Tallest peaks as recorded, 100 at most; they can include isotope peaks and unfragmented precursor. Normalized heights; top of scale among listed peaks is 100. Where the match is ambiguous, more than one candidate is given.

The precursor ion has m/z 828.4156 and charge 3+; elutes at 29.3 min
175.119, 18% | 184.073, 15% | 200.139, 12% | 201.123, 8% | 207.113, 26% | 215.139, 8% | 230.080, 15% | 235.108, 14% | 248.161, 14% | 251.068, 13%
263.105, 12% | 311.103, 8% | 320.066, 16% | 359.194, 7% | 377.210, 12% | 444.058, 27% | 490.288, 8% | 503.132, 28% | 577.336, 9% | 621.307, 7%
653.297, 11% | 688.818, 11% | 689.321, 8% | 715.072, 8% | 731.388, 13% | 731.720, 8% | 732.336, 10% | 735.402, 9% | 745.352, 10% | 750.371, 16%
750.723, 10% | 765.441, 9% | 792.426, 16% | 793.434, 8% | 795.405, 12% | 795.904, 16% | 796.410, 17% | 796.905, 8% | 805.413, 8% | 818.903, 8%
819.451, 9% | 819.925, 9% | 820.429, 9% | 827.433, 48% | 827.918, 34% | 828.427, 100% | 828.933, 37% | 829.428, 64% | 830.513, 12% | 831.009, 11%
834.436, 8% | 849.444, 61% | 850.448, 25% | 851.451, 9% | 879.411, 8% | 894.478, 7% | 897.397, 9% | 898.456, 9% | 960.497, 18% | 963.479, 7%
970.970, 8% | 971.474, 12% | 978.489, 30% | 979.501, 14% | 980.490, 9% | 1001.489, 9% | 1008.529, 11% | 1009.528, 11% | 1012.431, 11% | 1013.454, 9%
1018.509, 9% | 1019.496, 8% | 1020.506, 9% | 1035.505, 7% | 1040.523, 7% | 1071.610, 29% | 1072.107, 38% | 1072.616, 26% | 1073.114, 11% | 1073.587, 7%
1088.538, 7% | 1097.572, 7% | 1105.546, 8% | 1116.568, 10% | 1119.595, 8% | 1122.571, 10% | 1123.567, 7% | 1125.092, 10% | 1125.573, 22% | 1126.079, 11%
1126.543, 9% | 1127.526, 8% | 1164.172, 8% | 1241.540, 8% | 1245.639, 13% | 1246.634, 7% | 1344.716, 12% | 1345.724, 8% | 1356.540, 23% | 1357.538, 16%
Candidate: AYGPGLEKGFVNQNNEFKIETK
Probability: 90%
Theoretical neutral mass: 2482.2492 Da | Precursor mass error: -9.8 ppm | Explained intensity: 24% | Bonds covered: 12 of 21 | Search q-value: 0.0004 | Neutral mass: 2482.225 Da | Residues whose order the peaks leave open: A1-Y2, G3-E7, G9-F10, N12-Q13, F17-K18, T21-K22
Ions assigned: a2 = 207.113; b2 = 235.108; y2 = 248.161; y3-H2O = 359.194; y3 = 377.210; y4 = 490.288; y6 = 765.441; b15^2 = 795.405; b15^2 13C = 795.904; b15^2 13C2 = 796.410; b15^2 13C3 = 796.905; precursor^3 = 828.427; y14^2 = 834.436; y7 = 894.478; y15^2 = 898.456; y8 = 1008.529; y8 13C = 1009.528; b10 = 1020.506; y9-NH3 = 1105.546; y20-NH3^2 = 1116.568; b11 = 1119.595; y9 = 1122.571; y9 13C = 1123.567; y20^2 = 1125.092

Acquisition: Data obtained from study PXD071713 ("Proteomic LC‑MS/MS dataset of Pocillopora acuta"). organism=Pocillopora acuta. Conditions of this sample: material: whole larvae (pool of 10); time: planula larva. Digestion was done with trypsin. The mass spectrometer used was Q Exactive HF, with HCD as the fragmentation method.